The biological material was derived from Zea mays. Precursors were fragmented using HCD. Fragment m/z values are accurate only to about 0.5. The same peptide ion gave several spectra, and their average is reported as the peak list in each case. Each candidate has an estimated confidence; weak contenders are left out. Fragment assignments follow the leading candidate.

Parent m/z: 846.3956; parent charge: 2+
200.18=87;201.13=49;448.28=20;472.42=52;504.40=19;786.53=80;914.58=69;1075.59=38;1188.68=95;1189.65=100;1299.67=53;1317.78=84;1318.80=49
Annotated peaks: a2 at 200.18 | y4 at 472.42 | b4 at 504.40 | y7 at 786.53 | y8 at 914.58 | y10 at 1188.68 | y11 at 1317.78 | y11 isotope at 1318.80
Peptide: NIM(+15.99)ENC(+57.02)QENAAILR - 90%
PTMs: oxidation on M3 and carbamidomethylation on C6 | Formula: C67H114N22O25S2 | Explained intensity: 67% | Residues the ladder does not order: N1-M3, N5-C6, E8-A10, A11-R14